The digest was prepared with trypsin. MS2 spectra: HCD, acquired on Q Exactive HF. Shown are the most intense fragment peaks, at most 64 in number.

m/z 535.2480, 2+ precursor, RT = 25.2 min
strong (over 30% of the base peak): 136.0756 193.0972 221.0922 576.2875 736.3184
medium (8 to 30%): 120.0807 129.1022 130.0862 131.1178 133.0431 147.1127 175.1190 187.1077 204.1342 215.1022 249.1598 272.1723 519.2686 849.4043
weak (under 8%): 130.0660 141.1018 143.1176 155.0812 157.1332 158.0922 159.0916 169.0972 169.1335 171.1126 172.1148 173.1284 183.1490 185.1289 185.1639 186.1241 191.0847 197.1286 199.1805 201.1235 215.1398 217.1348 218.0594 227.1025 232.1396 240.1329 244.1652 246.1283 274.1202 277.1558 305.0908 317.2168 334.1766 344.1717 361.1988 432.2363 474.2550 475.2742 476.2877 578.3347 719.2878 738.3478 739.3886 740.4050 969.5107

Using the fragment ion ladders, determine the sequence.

Precursor m/z = 535.2480, charge = 2+, neutral mass = 1068.481 Da.

y series, C-terminal end first, starting from the mass of water plus a proton (19.018):
y1 175.1190: +156.1012 = R
y2 361.1988: +186.0798 = W
y3 432.2363: +71.0375 = A
y4 519.2686: +87.0323 = S
y5 576.2875: +57.0189 = G
y6 736.3184: +160.0309 = C(+57.02)
y7 849.4043: +113.0859 = L/I
Going from the last y ion to the whole peptide (MH+): 220.08 = possibly G + Y

b series, N-terminal end first, starting from the mass of a proton (1.007):
b2 221.0922: +220.0849 = possibly G + Y
b3 334.1766: +113.0844 = L/I

From these steps alone: (220.0849 Da)LC[Carbamidomethyl]GSAWR. L is written for L/I.

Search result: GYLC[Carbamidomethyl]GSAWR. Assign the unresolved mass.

- GY: calculated 220.085, observed 220.0849
The whole peptide comes to 1068.481 Da, against 1068.481 measured.

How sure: very strong
Interpreted peaks:
a2: 193.0972
Imm-Y: 136.0756
y6: 736.3184
y5: 576.2875
b2: 221.0922
y1: 175.1190
y7: 849.4043
Imm-C(cam): 133.0431
internal YL-CO: 249.1598
y4: 519.2686
Imm-W: 159.0916
b3: 334.1766
y2-NH3: 344.1717
y2: 361.1988
y1-NH3: 158.0922
y3: 432.2363
internal LC[Carbamidomethyl]: 274.1202
y6-NH3: 719.2878
internal LC[Carbamidomethyl]-CO: 246.1283
internal C[Carbamidomethyl]GS: 305.0908
internal YL: 277.1558
internal C[Carbamidomethyl]G: 218.0594